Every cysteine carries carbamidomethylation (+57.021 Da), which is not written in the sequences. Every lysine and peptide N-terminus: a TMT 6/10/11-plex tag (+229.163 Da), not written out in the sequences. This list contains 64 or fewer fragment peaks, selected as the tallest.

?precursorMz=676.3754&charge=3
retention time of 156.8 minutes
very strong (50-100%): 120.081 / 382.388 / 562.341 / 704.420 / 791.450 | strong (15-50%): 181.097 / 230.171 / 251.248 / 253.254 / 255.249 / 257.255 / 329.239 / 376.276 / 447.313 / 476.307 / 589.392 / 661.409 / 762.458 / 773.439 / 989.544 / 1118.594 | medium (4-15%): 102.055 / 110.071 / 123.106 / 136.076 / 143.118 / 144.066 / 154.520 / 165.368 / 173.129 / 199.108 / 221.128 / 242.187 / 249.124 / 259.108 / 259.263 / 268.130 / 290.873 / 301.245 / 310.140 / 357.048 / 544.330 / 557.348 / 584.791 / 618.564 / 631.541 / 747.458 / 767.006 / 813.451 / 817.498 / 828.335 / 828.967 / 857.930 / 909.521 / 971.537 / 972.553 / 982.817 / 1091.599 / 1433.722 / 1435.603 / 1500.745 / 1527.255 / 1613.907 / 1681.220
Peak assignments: 102.055 imm E, 120.081 imm F, 181.097 internal PT-H2O, 199.108 internal PT, 221.128 internal FT-CO, 230.171 whole tag, 249.124 internal FT, 301.245 a1, 329.239 b1, 376.276 y1, 447.313 y2, 476.307 b2, 544.330 y3-H2O, 562.341 y3, 589.392 b3, 661.409 y4, 704.420 b4, 762.458 y5, 773.439 b5-H2O, 791.450 b5, 909.521 y6, 971.537 b7-H2O, 989.544 b7, 1118.594 b8
Leading candidate: VFLDSPTEFTVDAK - high, 99%
Modifications: only the fixed ones
Theoretical neutral mass: 2026.1029 Da
Neutral mass: 2026.104 Da
Termini: one end was not made by the enzyme

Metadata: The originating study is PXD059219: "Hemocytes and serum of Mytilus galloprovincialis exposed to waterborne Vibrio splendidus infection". Species of origin: Mytilus galloprovincialis. Peptides were generated by digestion with trypsin. Acquisition was done on LTQ Orbitrap Elite.